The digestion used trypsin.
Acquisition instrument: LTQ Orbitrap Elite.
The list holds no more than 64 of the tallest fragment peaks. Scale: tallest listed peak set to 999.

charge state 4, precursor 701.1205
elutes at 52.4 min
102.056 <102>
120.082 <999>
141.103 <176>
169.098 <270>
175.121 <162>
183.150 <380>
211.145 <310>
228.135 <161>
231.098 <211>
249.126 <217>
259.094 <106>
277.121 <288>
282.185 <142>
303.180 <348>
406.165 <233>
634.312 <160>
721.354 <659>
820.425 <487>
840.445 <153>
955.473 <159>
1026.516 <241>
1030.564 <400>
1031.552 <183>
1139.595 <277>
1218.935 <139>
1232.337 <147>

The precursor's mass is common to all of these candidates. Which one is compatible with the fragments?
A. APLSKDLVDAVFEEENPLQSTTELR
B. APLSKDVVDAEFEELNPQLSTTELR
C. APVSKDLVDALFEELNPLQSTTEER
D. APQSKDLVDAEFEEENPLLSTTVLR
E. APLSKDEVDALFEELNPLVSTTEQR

Select E (APLSKDEVDALFEELNPLVSTTEQR).

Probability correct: 99%
Annotated peaks:
175.121 → y1
303.180 → y2
634.312 → y5
721.354 → y6
820.425 → y7
1030.564 → y9
169.098 → b2
282.185 → b3
840.445 → b8
955.473 → b9
1026.516 → b10
1139.595 → b11
141.103 → a2
183.150 → int PL-CO
211.145 → int PL
228.135 → int LN
231.098 → int TE
249.126 → int FE-CO
259.094 → int EE
277.121 → int FE
406.165 → int FEE
102.056 → immonium E
120.082 → immonium F